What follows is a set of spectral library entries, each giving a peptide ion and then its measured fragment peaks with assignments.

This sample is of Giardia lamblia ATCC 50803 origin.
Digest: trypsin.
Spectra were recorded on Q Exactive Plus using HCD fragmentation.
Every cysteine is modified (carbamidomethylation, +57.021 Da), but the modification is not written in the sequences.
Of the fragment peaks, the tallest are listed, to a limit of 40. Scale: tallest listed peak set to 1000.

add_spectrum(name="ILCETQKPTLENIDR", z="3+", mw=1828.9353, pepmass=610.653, ions=[(129.10, 345), (133.04, 186, "imm C(cam)"), (136.08, 179), (147.11, 173), (157.13, 216), (175.12, 272, "y1"), (199.18, 814, "a2"), (201.12, 213), (209.14, 170), (212.10, 192), (215.14, 465), (227.18, 316, "b2"), (237.13, 163), (243.13, 432), (290.08, 164), (294.14, 271), (311.17, 232), (341.22, 557), (372.18, 160), (412.26, 370), (426.20, 151), (441.16, 194), (517.27, 163, "y4"), (554.31, 164), (584.31, 339, "b10-NH3^2"), (594.30, 153), (657.86, 156, "y11^2"), (683.37, 432), (722.37, 150, "y12^2"), (749.41, 332), (796.46, 167), (802.39, 685, "y13^2"), (848.47, 141), (858.93, 198, "y14^2"), (911.48, 584), (957.50, 1000, "y8"), (977.52, 391), (985.53, 206), (1010.55, 182), (1085.60, 163, "y9")])
Confidence: 0.85
Also possible: ILCETQKPTLENLDR [0.15]

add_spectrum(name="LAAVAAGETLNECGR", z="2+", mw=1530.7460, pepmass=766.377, ions=[(110.07, 264), (120.08, 470), (129.10, 465), (133.04, 253, "imm C(cam)"), (136.08, 410), (143.12, 435, "internal-AV-CO"), (147.08, 156), (147.11, 201), (157.13, 231, "a2"), (169.10, 124), (171.11, 270, "internal-AV"), (175.12, 317, "y1"), (185.13, 668, "b2"), (186.12, 124), (193.10, 212), (200.14, 172), (201.12, 166), (242.15, 274, "internal-AAV"), (256.17, 1000, "b3"), (299.17, 195, "internal-VAAG"), (313.19, 303, "internal-AAVA"), (327.20, 312), (327.24, 257, "a4"), (351.20, 133), (355.23, 160, "b4"), (384.22, 130), (392.17, 151, "y3"), (635.25, 237, "y5"), (675.37, 132), (701.36, 124), (748.34, 210, "y6"), (849.39, 332, "y7"), (940.50, 136), (941.44, 165), (967.45, 181), (978.43, 145, "y8"), (1035.45, 863, "y9"), (1106.49, 698, "y10"), (1118.51, 179), (1177.53, 926, "y11")])
Confidence: 0.99

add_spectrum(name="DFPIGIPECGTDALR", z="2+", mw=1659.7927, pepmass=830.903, ions=[(120.08, 209, "imm F"), (129.10, 93), (133.04, 44, "imm C(cam)"), (136.08, 602), (147.11, 62), (166.09, 63), (169.10, 52), (171.11, 48, "internal-IG"), (173.13, 63), (175.12, 89, "y1"), (183.15, 184, "internal-PI-CO"), (187.11, 53), (187.14, 58), (201.12, 70), (211.14, 113, "internal-PI"), (215.14, 139), (235.11, 62, "a2"), (244.09, 46), (263.10, 67, "b2"), (268.17, 210, "internal-PIG"), (329.15, 55), (337.19, 76), (353.25, 176), (359.24, 74, "y3"), (360.16, 89, "b3"), (381.25, 125, "internal-PIGI"), (450.27, 51), (502.26, 46, "a5"), (509.74, 47, "y9^2"), (512.25, 50, "b5-H2O"), (530.26, 187, "b5"), (643.34, 85, "b6"), (699.85, 67, "y13^2"), (737.35, 52), (893.40, 46), (1018.46, 1000, "y9"), (1074.54, 59), (1131.54, 51, "y10"), (1188.56, 211, "y11"), (1315.58, 46)])
Confidence: 0.99

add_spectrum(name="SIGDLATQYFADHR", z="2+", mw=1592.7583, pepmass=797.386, ions=[(110.07, 157, "imm H"), (120.08, 597, "imm F"), (129.10, 379), (130.09, 159), (136.08, 414, "imm Y"), (147.11, 294), (173.13, 1000, "a2"), (175.12, 332, "y1"), (185.09, 202), (187.14, 163), (201.12, 586, "b2"), (204.13, 246), (233.10, 191), (234.12, 651), (243.08, 240), (244.17, 176), (262.12, 519), (286.14, 155, "internal-IGD"), (312.18, 840, "y2"), (355.16, 155, "b4-H2O"), (371.14, 742), (373.17, 228, "b4"), (375.20, 364), (389.15, 303), (645.31, 193, "y5"), (658.35, 162, "b7"), (805.39, 229), (808.37, 259, "y6"), (918.48, 153), (936.42, 198, "y7"), (1005.51, 358), (1018.54, 241), (1037.48, 461, "y8"), (1092.54, 730), (1108.52, 389, "y9"), (1205.63, 290), (1218.66, 417), (1221.61, 191, "y10"), (1331.75, 156), (1393.65, 154, "y12")])
Confidence: 0.99

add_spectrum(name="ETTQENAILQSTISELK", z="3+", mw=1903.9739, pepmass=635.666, ions=[(136.08, 808), (147.11, 490, "y1"), (157.13, 230), (159.11, 231), (173.13, 360), (175.12, 331), (187.11, 194), (187.14, 260), (199.18, 448), (201.12, 382), (207.11, 393), (215.14, 255), (227.18, 278), (235.11, 212), (242.15, 436), (251.10, 233), (260.20, 354, "y2"), (267.10, 858), (295.09, 257), (352.11, 402), (476.27, 501, "y4"), (577.28, 546), (589.35, 292, "y5"), (690.40, 397, "y6"), (731.39, 390), (738.30, 193), (756.32, 704, "b7-H2O"), (757.30, 298, "b7-NH3"), (774.32, 665, "b7"), (776.34, 231), (777.44, 1000, "y7"), (805.40, 344), (861.40, 217), (888.47, 406, "y16^2"), (904.91, 285), (905.51, 573), (906.50, 342), (975.50, 355), (984.57, 215), (1018.58, 654, "y9")])
Confidence: 0.99

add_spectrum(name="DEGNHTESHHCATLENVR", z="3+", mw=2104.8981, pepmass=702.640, ions=[(169.10, 38), (175.12, 40, "y1"), (179.05, 30), (204.09, 25), (217.08, 31, "a2"), (238.12, 20), (245.08, 19, "b2"), (256.13, 56), (309.16, 44), (327.17, 100), (337.12, 60), (454.27, 21), (474.30, 19), (487.20, 40), (505.21, 1000), (507.29, 34), (525.30, 48), (550.27, 103, "y9^2"), (558.73, 23), (572.73, 20, "b10^2"), (615.62, 20), (658.63, 26), (664.30, 20, "y17^3"), (685.38, 21), (693.33, 19), (693.83, 22), (694.31, 21), (696.64, 31, "precursor-H2O^3"), (696.97, 65, "precursor-NH3^3"), (726.83, 24, "y12^2"), (731.41, 38, "y6"), (777.36, 49, "y13^2"), (802.44, 68, "y7"), (804.34, 31), (845.89, 25, "y14^2"), (931.92, 20), (951.92, 29), (962.48, 111, "y8"), (989.38, 21, "b9-H2O"), (1007.38, 29, "b9")])
Confidence: 0.99